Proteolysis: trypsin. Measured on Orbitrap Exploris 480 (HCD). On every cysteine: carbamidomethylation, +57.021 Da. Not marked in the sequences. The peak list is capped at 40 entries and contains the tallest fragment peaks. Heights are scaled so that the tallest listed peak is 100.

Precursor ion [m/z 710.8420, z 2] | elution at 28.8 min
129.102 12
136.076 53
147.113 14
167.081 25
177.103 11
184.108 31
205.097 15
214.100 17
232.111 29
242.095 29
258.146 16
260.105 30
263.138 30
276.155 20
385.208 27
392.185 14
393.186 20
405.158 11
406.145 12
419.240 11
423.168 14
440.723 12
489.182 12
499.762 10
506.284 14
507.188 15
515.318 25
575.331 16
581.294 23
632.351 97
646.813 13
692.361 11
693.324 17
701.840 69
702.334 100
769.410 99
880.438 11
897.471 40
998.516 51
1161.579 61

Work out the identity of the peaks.
* 263.138 = y2+
* 419.240 = y3+
* 575.331 = y5+
* 632.351 = y6+
* 769.410 = y7+
* 385.208 = y7++
* 897.471 = y8+
* 998.516 = y9+
* 499.762 = y9++
* 1161.579 = y10+
* 581.294 = y10++
* 646.813 = y11++
* 260.105 = b2+
* 423.168 = b3+
* 880.438 = y8-NH3+
* 440.723 = y8-NH3++
* 242.095 = b2-H2O+
* 405.158 = b3-H2O+
* 406.145 = b3-NH3+
* 507.188 = b4-NH3+
* 232.111 = a2+
* 701.840 = precursor-H2O++
* 702.334 = precursor-NH3++
* 136.076 = immonium Y

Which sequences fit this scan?
QMYTQHGGVRPF
Certainty: confident